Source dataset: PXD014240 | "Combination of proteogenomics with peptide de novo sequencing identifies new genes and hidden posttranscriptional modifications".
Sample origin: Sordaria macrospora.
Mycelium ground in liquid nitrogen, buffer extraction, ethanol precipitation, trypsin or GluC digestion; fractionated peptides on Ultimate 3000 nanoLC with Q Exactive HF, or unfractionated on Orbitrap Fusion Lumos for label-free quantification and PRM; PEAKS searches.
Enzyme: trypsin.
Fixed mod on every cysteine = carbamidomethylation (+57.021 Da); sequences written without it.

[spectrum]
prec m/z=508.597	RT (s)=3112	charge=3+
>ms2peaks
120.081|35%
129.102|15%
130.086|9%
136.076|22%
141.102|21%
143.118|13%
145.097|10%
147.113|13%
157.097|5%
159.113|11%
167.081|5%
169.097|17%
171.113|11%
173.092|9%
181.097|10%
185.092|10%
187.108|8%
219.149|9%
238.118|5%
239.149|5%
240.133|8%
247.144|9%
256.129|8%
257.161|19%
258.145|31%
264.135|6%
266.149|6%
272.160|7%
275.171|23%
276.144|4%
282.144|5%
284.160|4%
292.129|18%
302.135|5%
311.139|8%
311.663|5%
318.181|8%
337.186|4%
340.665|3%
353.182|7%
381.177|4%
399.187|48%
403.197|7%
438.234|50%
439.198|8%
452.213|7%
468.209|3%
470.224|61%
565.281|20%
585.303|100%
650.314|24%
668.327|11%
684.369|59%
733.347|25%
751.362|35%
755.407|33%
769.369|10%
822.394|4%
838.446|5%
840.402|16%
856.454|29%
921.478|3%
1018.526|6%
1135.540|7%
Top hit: APSVDPTTAVFYQK
Confidence: firm, 98%
Modified residues: none | Monoisotopic mass: 1522.7668 Da | Protein match: APP protein (app, Q50JB7) | Location: 2-15 | Protein's organism: Sordaria macrospora | Neutral mass: 1522.769 Da
Annotation:
120.08 imm. F
129.10 y1-H2O+
130.09 y1-NH3+
136.08 imm. Y
141.10 a2+
143.12 int AV-CO
145.10 int TA-CO
147.11 y1+
157.10 int PS-CO
159.11 int SV-CO
167.08 int PS-H2O
169.10 b2+
171.11 int AV
173.09 int TA
185.09 int PS
187.11 int SV
219.15 int VF-CO
238.12 b3-H2O+
247.14 int VF
256.13 b3+
257.16 y2-H2O+
258.15 y2-NH3+
264.14 int YQ-CO
266.15 int PSV-H2O
272.16 int TAV
275.17 y2+
284.16 int PSV
292.13 int YQ
302.14 int SVD
311.14 int FY
318.18 int AVF
337.19 b4-H2O+
399.19 int PSVD
438.23 y3+
439.20 int FYQ
452.21 b5-H2O+
470.22 b5+
585.30 y4+
650.31 b7-H2O+
668.33 b7+
684.37 y5+
751.36 b8-H2O+
755.41 y6+
769.37 b8+
822.39 b9-H2O+
838.45 y7-H2O+
840.40 b9+
856.45 y7+